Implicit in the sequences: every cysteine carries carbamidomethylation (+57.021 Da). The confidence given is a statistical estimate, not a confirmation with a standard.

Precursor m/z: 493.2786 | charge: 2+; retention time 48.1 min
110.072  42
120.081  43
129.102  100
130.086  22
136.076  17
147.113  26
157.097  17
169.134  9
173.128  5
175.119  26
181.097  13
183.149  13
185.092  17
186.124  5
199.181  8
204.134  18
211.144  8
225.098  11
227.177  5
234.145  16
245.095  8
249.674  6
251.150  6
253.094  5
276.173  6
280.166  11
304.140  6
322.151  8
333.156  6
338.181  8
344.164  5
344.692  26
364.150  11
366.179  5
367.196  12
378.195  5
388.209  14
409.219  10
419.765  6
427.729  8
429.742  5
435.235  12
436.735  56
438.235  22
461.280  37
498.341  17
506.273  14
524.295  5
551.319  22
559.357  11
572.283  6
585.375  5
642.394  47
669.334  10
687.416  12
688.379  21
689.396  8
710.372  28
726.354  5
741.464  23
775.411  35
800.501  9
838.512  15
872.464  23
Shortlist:
  M(ox)PVGSPLLR (high, 99%)
Chemical formula: C43H76N12O12S
Theoretical neutral mass: 984.5426 Da
Error: +0.0 ppm
Share of listed intensity explained: 21%
Bond coverage: 6 of 8
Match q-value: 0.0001
Organism: Homo sapiens
Observed mass: 984.543 Da
Order not shown by the fragments: P6-L8
What each peak is: [(175.119, "y1 +R"), (498.341, "y4 +PLL"), (249.674, "y4^2+"), (585.375, "y5 +S"), (642.394, "y6 +G"), (741.464, "y7 +V"), (838.512, "y8 +P"), (419.765, "y8^2+"), (245.095, "b2 +M(ox)P"), (344.164, "b3 +V"), (181.097, "b2-64"), (280.166, "b3-64"), (461.280, "parent-64^2+")]

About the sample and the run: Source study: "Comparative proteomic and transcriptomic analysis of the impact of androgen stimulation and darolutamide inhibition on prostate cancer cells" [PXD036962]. Organism of origin: Homo sapiens. The proteins were cleaved with trypsin. Mass spectrometer Q Exactive Plus, fragmentation HCD.